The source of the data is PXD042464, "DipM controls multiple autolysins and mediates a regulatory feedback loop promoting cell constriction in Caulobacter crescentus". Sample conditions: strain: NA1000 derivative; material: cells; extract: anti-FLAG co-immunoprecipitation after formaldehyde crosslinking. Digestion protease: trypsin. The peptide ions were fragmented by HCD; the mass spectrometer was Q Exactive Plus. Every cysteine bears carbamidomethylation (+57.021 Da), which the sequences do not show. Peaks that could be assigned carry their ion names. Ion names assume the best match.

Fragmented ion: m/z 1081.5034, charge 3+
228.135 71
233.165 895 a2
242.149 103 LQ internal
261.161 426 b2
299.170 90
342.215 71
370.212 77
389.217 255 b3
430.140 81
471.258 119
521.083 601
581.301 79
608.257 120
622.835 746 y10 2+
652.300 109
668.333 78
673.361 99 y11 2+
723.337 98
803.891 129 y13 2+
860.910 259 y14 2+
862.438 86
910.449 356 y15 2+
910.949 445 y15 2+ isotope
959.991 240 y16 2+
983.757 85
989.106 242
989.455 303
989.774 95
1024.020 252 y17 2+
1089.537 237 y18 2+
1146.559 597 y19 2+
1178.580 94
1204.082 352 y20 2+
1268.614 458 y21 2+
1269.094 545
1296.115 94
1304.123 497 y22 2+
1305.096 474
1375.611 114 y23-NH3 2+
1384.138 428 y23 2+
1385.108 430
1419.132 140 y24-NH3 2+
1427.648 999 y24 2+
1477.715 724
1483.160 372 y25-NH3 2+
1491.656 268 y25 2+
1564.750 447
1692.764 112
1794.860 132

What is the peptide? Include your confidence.
FLQSCAEDNMQVVNCTTPANYFHALRR
Confidence: 99%
Probably co-isolated: GAVAATQSPAMDIQVASNFER, charge 2, m/z 1082.03; its peaks: 228.135 b3, 299.170 b4, 370.212 b5, 471.258 b6, 1178.580 y10, 1477.715 y13, 1564.750 y14